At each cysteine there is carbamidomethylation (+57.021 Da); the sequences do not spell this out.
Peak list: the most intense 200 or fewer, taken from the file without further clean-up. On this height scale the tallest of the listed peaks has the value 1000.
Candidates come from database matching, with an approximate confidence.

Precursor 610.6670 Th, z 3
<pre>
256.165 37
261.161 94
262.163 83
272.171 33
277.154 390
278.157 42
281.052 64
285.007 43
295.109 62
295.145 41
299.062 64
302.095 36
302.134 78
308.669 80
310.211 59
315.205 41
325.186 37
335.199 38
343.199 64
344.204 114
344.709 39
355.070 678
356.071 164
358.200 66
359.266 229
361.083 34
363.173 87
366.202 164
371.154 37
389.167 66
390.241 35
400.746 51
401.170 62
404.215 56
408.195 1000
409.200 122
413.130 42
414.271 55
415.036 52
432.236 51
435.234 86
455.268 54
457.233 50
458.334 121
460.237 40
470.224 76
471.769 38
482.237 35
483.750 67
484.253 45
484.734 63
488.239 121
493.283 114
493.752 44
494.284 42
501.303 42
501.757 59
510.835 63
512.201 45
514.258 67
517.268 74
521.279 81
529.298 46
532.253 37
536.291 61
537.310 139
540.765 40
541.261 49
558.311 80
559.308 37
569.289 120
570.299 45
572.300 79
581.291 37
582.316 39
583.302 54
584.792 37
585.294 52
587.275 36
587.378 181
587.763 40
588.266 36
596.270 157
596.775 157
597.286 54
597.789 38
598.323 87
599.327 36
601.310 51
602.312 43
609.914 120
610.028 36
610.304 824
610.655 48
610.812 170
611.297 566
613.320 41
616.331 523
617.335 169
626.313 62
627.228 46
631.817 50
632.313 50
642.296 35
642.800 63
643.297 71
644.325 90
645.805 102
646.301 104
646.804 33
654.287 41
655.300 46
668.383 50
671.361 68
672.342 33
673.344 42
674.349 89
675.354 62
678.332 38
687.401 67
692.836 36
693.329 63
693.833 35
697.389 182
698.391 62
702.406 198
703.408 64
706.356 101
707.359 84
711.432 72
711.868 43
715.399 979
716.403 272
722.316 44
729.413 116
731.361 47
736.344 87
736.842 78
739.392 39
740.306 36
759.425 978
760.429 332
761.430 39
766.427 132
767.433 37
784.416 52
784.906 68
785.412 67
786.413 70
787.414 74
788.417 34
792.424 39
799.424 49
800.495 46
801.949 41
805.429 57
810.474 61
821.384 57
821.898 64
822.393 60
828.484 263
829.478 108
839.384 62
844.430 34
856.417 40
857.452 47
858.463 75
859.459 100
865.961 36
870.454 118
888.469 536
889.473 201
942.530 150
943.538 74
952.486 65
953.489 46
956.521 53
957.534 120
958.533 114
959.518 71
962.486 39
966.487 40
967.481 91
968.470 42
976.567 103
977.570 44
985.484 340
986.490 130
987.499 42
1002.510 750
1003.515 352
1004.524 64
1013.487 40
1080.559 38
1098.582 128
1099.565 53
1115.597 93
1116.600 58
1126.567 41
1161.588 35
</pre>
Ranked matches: {"VKSVSDVLNEGDEVLVK": 0.99}
Theoretical neutral mass: 1828.9782 Da | Error: +0.5 ppm | Matched intensity: 40% | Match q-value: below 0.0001 | Taxon: Myxococcus xanthus | Order not shown by the fragments: K2-S3, L15-K17
Explained peaks:
- internal VSD, 302.134
- b6^2, 308.669
- b3, 315.205
- b7^2, 358.200
- y3, 359.266
- internal SVSD, 389.167
- internal GDEV, 401.170
- b4, 414.271
- internal DEVL, 457.233
- y4, 458.334
- b9^2, 471.769
- b5, 501.303
- y9^2, 501.757
- b10^2, 536.291
- y5, 587.378
- b6-H2O, 598.323
- b6-H2O M+1, 599.327
- b6, 616.331
- b6 M+1, 617.335
- a7, 687.401
- b7-H2O, 697.389
- b7-H2O M+1, 698.391
- y6, 702.406
- y6 M+1, 703.408
- b7, 715.399
- b7 M+1, 716.403
- y7, 759.425
- y7 M+1, 760.429
- y7 M+2, 761.430
- b8-H2O, 810.474
- b8, 828.484
- y16-NH3^2, 857.452
- y16^2, 865.961
- y8-H2O, 870.454
- y8, 888.469
- y8 M+1, 889.473
- b9, 942.530
- b9 M+1, 943.538
- y9-NH3, 985.484
- y9-NH3 M+1, 986.490
- y9-NH3 M+2, 987.499
- y9, 1002.510
- y9 M+1, 1003.515
- y9 M+2, 1004.524
- y10, 1115.597
- y10 M+1, 1116.600

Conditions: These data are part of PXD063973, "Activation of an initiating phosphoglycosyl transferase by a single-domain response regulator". Sample from Myxococcus xanthus DK 1622. Sample conditions: strain: DK1622 background; material: cells. Peptides were produced with trypsin as the protease. Which instrument and fragmentation? Orbitrap Exploris 480 and HCD.